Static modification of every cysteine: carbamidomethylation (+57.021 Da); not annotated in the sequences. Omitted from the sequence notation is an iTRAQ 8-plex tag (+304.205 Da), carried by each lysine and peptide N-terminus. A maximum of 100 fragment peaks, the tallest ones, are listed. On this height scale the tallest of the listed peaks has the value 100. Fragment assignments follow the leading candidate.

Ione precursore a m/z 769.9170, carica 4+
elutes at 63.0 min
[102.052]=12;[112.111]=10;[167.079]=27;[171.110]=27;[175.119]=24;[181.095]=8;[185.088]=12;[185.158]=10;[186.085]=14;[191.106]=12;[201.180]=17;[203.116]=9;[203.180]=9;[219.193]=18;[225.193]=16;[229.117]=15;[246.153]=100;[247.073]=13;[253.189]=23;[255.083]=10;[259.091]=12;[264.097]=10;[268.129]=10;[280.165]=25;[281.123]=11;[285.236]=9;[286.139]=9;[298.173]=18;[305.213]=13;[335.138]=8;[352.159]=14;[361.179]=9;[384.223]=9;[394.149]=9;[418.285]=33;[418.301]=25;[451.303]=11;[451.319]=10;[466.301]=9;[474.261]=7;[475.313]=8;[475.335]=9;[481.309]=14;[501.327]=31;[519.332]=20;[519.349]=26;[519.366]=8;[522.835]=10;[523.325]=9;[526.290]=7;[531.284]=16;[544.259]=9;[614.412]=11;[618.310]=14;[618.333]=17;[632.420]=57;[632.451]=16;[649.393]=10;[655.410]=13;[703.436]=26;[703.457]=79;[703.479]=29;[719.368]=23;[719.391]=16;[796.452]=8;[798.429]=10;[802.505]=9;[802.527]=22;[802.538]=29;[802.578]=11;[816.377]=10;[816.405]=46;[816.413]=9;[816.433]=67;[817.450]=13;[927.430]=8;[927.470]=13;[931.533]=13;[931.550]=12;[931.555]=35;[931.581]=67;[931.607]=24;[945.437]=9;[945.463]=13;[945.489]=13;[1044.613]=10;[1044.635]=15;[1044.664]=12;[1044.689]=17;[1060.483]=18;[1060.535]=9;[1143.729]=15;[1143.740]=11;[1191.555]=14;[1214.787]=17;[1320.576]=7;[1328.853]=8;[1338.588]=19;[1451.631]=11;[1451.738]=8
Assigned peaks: 175.119 = y1 +R, 246.153 = y2 +A, 361.179 = y3 +D, 181.095 = y3(2+), 474.261 = y4 +L, 531.284 = y5 +G, 618.310 = y6 +S, 719.368 = y7 +T, 816.413 = y8 +P, 945.463 = y9 +E, 1060.483 = y10 +D, 1338.588 = y12 +FM, 418.301 = b1 +L, 519.349 = b2 +T, 632.420 = b3 +I, 703.457 = b4 +A, 802.538 = b5 +V, 931.581 = b6 +E, 1044.664 = b7 +L, 1143.729 = b8 +V, 1214.787 = b9 +A, 927.470 = y9-H2O, 1320.576 = y12-H2O, 501.327 = b2-H2O, 614.412 = b3-H2O, 268.129 = int. PTS-H2O, 280.165 = int. PSI-H2O, 286.139 = int. PTS, 298.173 = int. PSI, 305.213 = cleaved tag
Proposed peptide: LTIAVELVANPSIIFMDEPTSGLDAR
Reliability: 0.99
Other possibilities: -
Molecular formula: C130[13C]7H226N33[15N]O43S
Calculated monoisotopic mass: 3075.6469 Da
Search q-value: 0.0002
Order taken from the database: N10-I14, F15-M16

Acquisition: Species sampled: Arachis hypogaea. Sample details: run type: fraction series; material: shell; extract: high-pH reversed-phase peptide fraction; itraq channels: mixed treatment conditions. The digest was prepared with trypsin. For these measurements the instrument was TripleTOF 5600.